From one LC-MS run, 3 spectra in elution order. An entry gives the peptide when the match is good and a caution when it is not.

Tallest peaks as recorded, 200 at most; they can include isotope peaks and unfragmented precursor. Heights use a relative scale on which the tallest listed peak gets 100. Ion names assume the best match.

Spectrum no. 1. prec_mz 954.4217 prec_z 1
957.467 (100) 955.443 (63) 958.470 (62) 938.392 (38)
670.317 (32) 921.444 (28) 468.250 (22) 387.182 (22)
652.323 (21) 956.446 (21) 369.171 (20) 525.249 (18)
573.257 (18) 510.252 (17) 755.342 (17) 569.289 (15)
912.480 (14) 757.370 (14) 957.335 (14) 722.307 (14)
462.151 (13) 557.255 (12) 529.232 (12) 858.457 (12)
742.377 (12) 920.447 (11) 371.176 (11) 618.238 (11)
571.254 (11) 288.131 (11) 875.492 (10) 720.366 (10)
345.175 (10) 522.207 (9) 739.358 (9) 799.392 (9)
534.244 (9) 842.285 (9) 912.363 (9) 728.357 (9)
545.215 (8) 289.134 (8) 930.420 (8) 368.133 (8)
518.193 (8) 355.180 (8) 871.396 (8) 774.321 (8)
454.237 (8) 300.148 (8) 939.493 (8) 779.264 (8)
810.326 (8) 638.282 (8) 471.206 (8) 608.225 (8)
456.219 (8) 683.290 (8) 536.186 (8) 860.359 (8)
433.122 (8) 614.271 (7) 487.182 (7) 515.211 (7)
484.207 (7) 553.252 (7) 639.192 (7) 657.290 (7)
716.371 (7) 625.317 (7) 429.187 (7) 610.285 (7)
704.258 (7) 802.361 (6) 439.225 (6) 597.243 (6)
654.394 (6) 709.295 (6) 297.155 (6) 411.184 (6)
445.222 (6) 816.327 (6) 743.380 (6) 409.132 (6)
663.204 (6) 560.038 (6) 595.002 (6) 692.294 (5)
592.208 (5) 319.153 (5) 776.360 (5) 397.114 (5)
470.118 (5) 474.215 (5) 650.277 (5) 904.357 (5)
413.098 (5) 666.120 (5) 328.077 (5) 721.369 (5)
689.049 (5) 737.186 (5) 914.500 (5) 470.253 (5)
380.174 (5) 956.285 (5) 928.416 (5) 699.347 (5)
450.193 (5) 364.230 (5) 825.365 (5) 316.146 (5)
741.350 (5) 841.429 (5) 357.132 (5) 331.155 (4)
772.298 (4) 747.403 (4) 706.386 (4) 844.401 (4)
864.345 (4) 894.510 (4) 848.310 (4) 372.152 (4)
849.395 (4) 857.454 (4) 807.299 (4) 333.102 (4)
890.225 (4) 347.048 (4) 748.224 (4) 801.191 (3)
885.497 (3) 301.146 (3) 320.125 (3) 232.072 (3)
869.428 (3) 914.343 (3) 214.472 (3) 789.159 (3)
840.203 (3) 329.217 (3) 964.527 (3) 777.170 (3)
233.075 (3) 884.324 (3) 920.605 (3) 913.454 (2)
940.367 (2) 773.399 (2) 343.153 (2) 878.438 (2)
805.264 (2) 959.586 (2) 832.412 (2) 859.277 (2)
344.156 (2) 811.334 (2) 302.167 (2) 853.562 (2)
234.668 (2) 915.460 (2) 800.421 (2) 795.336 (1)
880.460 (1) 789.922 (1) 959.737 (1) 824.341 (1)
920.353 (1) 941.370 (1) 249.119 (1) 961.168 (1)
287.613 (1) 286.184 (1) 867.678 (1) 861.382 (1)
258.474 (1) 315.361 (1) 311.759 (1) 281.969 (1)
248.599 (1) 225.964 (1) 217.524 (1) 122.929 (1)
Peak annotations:
y4 487.182
y6 657.290
y7 728.357
y8 825.365
b5 468.250
b6 569.289
b7 670.317
b7-H2O 652.323
b8-H2O 755.342
Rank 1: EPALGTTCY (probable)
Formula: C41H63N9O15S
Monoisotopic mass: 953.4164 Da
Order not shown by the fragments: L4-G5, C8-Y9

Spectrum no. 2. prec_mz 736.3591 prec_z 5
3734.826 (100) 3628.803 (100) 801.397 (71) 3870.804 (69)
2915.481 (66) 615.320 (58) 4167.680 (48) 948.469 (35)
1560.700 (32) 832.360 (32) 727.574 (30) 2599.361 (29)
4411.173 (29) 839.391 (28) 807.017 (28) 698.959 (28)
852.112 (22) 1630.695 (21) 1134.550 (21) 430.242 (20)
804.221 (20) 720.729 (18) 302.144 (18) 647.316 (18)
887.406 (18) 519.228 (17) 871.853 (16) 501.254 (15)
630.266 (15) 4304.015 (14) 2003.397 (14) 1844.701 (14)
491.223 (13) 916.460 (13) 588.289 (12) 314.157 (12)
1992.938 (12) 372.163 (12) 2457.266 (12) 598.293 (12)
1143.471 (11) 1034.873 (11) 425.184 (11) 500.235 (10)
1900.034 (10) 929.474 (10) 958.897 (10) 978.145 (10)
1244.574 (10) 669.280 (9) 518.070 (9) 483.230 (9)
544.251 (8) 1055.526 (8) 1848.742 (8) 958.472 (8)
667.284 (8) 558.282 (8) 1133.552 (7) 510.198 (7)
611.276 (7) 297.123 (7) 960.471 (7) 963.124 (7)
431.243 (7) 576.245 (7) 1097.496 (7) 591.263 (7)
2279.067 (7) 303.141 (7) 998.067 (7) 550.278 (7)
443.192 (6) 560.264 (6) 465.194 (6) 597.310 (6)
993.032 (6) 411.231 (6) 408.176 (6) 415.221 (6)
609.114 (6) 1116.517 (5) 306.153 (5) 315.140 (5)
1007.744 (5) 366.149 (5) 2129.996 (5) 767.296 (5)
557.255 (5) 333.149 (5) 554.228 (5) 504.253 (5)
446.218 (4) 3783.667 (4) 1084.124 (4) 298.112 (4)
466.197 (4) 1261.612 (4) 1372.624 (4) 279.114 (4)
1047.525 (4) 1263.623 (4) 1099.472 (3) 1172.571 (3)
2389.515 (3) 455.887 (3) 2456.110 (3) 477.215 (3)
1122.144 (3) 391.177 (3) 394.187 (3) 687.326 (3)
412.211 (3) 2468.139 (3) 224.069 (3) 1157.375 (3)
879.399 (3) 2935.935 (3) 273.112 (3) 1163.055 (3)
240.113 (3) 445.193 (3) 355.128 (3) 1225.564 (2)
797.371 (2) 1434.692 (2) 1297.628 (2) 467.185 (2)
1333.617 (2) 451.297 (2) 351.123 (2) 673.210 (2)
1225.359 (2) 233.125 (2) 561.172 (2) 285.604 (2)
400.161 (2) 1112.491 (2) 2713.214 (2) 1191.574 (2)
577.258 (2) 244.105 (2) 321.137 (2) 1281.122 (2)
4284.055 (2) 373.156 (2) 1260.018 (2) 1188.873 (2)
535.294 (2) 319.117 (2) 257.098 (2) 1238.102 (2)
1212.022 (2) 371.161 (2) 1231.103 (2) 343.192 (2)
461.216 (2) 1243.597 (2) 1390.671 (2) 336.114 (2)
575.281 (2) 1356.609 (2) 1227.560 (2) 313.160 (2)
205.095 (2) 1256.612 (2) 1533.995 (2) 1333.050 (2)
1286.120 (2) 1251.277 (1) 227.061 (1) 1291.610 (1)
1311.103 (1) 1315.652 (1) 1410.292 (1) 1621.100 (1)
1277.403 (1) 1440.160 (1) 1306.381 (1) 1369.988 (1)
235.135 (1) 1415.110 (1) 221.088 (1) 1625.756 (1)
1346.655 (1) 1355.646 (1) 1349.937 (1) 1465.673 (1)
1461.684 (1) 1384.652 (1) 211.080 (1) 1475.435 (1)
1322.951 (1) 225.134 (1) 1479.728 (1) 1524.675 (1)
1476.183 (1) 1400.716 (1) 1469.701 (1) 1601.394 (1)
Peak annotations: no assignments
Rank 1: no reliable match

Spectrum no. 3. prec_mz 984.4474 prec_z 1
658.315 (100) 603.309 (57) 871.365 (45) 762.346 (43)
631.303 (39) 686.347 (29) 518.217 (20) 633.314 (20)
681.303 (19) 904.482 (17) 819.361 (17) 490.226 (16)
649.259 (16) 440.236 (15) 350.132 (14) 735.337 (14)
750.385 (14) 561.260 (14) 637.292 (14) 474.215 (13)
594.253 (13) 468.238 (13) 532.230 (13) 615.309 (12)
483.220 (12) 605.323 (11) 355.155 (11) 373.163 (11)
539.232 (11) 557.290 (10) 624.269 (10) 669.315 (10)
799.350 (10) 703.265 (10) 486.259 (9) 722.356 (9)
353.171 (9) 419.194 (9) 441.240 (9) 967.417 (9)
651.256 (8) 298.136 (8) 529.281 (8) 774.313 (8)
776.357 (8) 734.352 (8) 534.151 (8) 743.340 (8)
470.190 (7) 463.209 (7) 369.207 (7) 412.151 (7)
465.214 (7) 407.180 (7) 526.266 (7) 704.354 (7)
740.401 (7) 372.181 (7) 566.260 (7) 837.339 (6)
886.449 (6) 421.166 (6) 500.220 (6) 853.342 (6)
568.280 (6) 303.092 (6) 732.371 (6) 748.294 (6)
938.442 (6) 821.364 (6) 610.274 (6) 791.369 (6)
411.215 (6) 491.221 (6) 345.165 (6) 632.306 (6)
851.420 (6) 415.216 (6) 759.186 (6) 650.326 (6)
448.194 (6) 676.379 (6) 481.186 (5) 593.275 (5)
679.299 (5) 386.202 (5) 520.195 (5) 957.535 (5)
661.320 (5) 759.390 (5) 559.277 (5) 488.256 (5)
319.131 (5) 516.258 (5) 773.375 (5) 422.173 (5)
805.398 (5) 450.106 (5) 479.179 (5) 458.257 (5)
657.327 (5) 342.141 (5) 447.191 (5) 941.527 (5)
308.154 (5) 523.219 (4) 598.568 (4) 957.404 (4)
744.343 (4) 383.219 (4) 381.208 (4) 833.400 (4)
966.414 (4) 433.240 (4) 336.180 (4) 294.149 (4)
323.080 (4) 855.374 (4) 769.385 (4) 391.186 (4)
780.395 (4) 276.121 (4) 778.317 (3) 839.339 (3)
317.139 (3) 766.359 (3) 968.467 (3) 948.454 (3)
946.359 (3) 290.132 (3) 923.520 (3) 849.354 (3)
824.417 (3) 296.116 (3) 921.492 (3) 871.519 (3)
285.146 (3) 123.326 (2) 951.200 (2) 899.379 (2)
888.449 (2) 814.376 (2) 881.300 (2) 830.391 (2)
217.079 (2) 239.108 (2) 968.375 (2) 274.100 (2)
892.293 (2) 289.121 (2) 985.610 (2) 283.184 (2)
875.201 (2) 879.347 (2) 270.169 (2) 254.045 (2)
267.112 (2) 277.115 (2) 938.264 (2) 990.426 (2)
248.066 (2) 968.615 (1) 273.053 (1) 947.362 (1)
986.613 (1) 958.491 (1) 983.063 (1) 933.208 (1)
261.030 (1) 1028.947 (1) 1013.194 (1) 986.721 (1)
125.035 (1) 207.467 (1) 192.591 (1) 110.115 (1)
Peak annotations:
y6 703.265
y7 774.313
y8 871.365
b4 411.215
b5 468.238
b6 631.303
b7 762.346
b8 819.361
y8-H2O 853.342
a4 383.219
a6 603.309
a7 734.352
a8 791.369
precursor-H2O 966.414
precursor-NH3 967.417
b6 M+1 632.306
Rank 1: LPAEGYMGF (secure)
Formula: C46H65N9O13S
Monoisotopic mass: 983.4423 Da
Protein's organism: Homo sapiens
Order not shown by the fragments: none

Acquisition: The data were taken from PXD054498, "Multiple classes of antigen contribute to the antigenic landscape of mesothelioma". Sample source (organism): Homo sapiens. The study maps the HLA class I immunopeptidome of mesothelioma to find candidate vaccine antigens such as cancer-testis antigens, endogenous retrovirus peptides and modified peptides. This deposit holds four pleural effusion cell samples, one per patient with epithelioid mesothelioma, each analysed once; there is no control group. The sample: material: pleural effusion cells; clinical group: epithelioid malignant pleural mesothelioma; extract: HLA class I peptides (W6/32 immunoprecipitation). The experiment did not involve protease digestion of the sample. Acquisition instrument: Bruker Daltonics timsTOF series.